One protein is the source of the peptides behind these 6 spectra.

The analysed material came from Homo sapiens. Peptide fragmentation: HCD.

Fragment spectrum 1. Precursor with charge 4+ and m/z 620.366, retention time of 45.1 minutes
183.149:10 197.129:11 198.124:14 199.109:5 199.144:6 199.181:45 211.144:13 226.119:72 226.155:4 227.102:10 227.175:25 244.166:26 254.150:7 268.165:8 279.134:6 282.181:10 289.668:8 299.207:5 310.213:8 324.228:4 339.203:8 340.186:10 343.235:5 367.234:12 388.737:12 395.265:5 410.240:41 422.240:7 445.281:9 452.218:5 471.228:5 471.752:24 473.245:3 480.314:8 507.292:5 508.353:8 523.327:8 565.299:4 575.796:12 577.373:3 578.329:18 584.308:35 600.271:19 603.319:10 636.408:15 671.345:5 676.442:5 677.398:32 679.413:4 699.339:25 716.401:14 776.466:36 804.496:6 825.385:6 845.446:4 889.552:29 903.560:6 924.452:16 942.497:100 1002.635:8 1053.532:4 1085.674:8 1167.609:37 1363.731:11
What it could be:
1. ILPLAQPAVVLPVPQPEIMEVPK - 0.99
Identified fragments: 244.166: y2; 343.235: y3; 603.319: y5; 716.401: y6; 845.446: y7; 942.497: y8; 471.752: y8^2; 1167.609: y10; 584.308: y10^2; 1363.731: y12; 227.175: b2; 324.228: b3; 508.353: b5; 636.408: b6; 804.496: b8; 903.560: b9; 1002.635: b10; 226.155: y2-H2O; 1053.532: y9-NH3; 575.796: y10-NH3^2; 199.181: a2; 183.149: internal LP-CO; 197.129: internal PV; 198.124: internal QP-CO; 199.109: internal PE-CO; 199.144: internal VV; 211.144: internal LP; 226.119: internal QP; 227.102: internal PE; 268.165: internal PAV; 282.181: internal PLA; 310.213: internal VLP; 340.186: internal PEI; 367.234: internal PAVV; 395.265: internal LPLA; 410.240: internal PLAQ; 422.240: internal PVPQ; 471.228: internal PEIM; 473.245: internal IMEV; 507.292: internal PLAQP; 565.299: internal PQPEI; 577.373: internal PAVVLP; 578.329: internal PLAQPA; 600.271: internal PEIME; 699.339: internal PEIMEV

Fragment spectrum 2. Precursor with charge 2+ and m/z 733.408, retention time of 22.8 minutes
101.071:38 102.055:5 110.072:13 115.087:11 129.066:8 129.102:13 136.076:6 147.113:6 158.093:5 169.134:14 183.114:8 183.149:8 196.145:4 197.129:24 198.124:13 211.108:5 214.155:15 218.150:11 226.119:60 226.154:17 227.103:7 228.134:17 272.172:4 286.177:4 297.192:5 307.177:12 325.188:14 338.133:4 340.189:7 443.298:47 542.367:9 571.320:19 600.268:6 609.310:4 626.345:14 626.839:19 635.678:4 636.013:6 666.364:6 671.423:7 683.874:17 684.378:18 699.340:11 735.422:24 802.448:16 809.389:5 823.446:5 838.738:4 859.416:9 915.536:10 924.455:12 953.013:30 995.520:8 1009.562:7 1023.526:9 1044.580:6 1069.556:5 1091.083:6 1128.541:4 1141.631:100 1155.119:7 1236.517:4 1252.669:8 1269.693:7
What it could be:
1. VPQPEIMEVPKAK - 0.99
Identified fragments: 147.113: y1; 218.150: y2; 443.298: y4; 542.367: y5; 802.448: y7; 915.536: y8; 1044.580: y9; 1141.631: y10; 571.320: y10^2; 1269.693: y11; 683.874: y12^2; 197.129: b2; 325.188: b3; 924.455: b8; 1023.526: b9; 129.102: y1-H2O; 1252.669: y11-NH3; 626.345: y11-H2O^2; 626.839: y11-NH3^2; 307.177: b3-H2O; 169.134: a2; 297.192: a3; 995.520: a9; 198.124: internal PQ-CO; 226.119: internal PQ; 226.154: internal PK; 227.103: internal PE; 340.189: internal PEI; 600.268: internal PEIME; 699.340: internal PEIMEV; 101.071: imm. Q; 102.055: imm. E; 684.378: y12^2+i

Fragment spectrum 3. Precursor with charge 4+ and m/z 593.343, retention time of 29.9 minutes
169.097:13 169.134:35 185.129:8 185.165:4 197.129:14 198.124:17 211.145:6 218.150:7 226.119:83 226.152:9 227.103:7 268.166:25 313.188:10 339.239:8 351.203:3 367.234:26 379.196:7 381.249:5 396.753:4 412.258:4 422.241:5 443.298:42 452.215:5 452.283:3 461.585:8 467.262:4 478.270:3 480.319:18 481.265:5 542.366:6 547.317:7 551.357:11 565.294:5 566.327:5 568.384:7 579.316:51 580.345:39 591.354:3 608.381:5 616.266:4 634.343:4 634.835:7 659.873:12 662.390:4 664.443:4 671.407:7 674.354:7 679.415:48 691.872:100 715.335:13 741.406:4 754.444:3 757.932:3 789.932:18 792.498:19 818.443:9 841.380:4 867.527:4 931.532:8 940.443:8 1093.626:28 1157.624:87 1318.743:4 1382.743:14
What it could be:
1. LAQPAVVLPVPQPEIM(ox)EVPKAK - 0.99
Identified fragments: 218.150: y2; 443.298: y4; 542.366: y5; 671.407: y6; 818.443: y7; 931.532: y8; 1157.624: y10; 579.316: y10^2; 1382.743: y12; 691.872: y12^2; 461.585: y12^3; 741.406: y13^2; 789.932: y14^2; 1093.626: y20^2; 185.129: b2; 313.188: b3; 580.345: b6; 679.415: b7; 792.498: b8; 754.444: y7-CH4SO; 867.527: y8-CH4SO; 547.317: y10-CH4SO^2; 634.343: y11-H2O^2; 634.835: y11-NH3^2; 1318.743: y12-CH4SO; 659.873: y12-CH4SO^2; 757.932: y14-CH4SO^2; 662.390: b7-NH3; 169.097: internal PA; 169.134: internal PV-CO; 197.129: internal PV; 198.124: internal QP-CO; 211.145: internal LP; 226.119: internal QP; 227.103: internal PE; 268.166: internal PAV; 367.234: internal PAVV; 422.241: internal PVPQ; 452.215: internal PQPE; 480.319: internal PAVVL; 616.266: internal PEIM(ox)E; 715.335: internal PEIM(ox)EV

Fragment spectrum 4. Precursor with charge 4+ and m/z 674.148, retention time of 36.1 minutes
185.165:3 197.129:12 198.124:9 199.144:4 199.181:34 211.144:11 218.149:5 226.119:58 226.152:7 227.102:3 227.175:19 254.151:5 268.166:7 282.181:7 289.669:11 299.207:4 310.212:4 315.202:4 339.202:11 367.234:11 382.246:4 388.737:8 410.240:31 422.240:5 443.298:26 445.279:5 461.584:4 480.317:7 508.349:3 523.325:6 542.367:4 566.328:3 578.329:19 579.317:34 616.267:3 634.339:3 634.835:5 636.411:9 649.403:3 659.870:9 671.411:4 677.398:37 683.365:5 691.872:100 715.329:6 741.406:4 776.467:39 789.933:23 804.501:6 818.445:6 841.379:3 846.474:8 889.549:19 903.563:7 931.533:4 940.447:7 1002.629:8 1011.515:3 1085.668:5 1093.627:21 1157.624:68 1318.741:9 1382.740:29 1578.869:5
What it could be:
1. ILPLAQPAVVLPVPQPEIM(ox)EVPKAK - 0.99
Identified fragments: 218.149: y2; 443.298: y4; 542.367: y5; 671.411: y6; 818.445: y7; 931.533: y8; 1157.624: y10; 579.317: y10^2; 1382.740: y12; 691.872: y12^2; 461.584: y12^3; 741.406: y13^2; 1578.869: y14; 789.933: y14^2; 846.474: y15^2; 1093.627: y20^2; 227.175: b2; 508.349: b5; 636.411: b6; 804.501: b8; 903.563: b9; 1002.629: b10; 634.339: y11-H2O^2; 634.835: y11-NH3^2; 1318.741: y12-CH4SO; 659.870: y12-CH4SO^2; 683.365: y12-NH3^2; 199.181: a2; 197.129: internal PV; 198.124: internal QP-CO; 199.144: internal VV; 211.144: internal LP; 226.119: internal QP; 227.102: internal PE; 268.166: internal PAV; 282.181: internal PLA; 310.212: internal VLP; 367.234: internal PAVV; 410.240: internal PLAQ; 422.240: internal PVPQ; 480.317: internal PAVVL; 578.329: internal PLAQPA; 616.267: internal PEIM(ox)E; 715.329: internal PEIM(ox)EV

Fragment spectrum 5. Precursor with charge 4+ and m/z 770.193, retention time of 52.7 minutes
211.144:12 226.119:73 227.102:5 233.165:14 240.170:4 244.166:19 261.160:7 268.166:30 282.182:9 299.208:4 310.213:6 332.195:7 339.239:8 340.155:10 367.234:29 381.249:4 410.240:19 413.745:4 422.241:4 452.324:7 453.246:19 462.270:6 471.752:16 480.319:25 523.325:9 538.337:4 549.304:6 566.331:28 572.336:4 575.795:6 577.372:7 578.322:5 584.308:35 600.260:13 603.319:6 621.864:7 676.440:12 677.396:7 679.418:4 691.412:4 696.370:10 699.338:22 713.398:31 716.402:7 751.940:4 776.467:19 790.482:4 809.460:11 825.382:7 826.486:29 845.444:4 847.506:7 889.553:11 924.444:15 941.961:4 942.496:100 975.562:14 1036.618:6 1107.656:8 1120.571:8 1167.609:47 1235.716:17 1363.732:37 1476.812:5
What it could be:
1. FLPQNILPLAQPAVVLPVPQPEIMEVPK - 0.99
Identified fragments: 244.166: y2; 603.319: y5; 716.402: y6; 845.444: y7; 942.496: y8; 471.752: y8^2; 1167.609: y10; 584.308: y10^2; 1363.732: y12; 1476.812: y13; 261.160: b2; 713.398: b6; 826.486: b7; 1036.618: b9; 1107.656: b10; 1235.716: b11; 575.795: y10-NH3^2; 696.370: b6-NH3; 809.460: b7-NH3; 233.165: a2; 211.144: internal LP; 226.119: internal PQ; 227.102: internal PE; 268.166: internal PAV; 282.182: internal PLA; 310.213: internal VLP; 367.234: internal PAVV; 410.240: internal PLAQ; 422.241: internal PVPQ; 453.246: internal LPQN; 480.319: internal PAVVL; 566.331: internal PQNIL; 577.372: internal PAVVLP; 699.338: internal PEIMEV

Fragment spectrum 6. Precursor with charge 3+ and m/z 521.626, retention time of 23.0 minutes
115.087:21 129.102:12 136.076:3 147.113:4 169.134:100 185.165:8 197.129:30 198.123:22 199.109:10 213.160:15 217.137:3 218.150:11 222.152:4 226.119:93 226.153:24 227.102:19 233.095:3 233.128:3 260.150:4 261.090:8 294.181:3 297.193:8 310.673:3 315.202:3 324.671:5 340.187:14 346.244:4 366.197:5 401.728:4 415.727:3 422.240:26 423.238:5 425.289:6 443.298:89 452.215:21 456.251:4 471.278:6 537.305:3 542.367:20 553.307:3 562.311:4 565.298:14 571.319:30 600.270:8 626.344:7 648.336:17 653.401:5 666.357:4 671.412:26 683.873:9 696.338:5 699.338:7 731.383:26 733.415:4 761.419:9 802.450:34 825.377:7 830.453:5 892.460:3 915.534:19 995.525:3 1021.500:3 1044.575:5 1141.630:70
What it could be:
1. PVPQPEIMEVPKAK - 0.99
Identified fragments: 147.113: y1; 218.150: y2; 346.244: y3; 443.298: y4; 222.152: y4^2; 542.367: y5; 671.412: y6; 802.450: y7; 401.728: y7^2; 915.534: y8; 1044.575: y9; 1141.630: y10; 571.319: y10^2; 683.873: y12^2; 456.251: y12^3; 733.415: y13^2; 197.129: b2; 294.181: b3; 422.240: b4; 648.336: b6; 761.419: b7; 892.460: b8; 1021.500: b9; 129.102: y1-H2O; 425.289: y4-H2O; 653.401: y6-H2O; 562.311: y10-H2O^2; 626.344: y11-H2O^2; 169.134: a2; 198.123: internal PQ-CO; 199.109: internal PE-CO; 226.119: internal PQ; 226.153: internal PK; 227.102: internal PE; 233.095: internal ME-CO; 261.090: internal ME; 297.193: internal PKA; 340.187: internal PEI; 452.215: internal PQPE; 565.298: internal PQPEI; 600.270: internal PEIME; 696.338: internal PQPEIM; 699.338: internal PEIMEV

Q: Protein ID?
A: Beta-casein (CSN2, P05814).

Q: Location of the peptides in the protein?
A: FLPQNILPLAQPAVVLPVPQPEIMEVPK (76-103), ILPLAQPAVVLPVPQPEIMEVPK (81-103), ILPLAQPAVVLPVPQPEIMEVPKAK (81-105), LAQPAVVLPVPQPEIMEVPKAK (84-105), PVPQPEIMEVPKAK (92-105), VPQPEIMEVPKAK (93-105).

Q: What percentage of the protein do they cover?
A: They cover 13% of the protein, 30 of its 226 residues.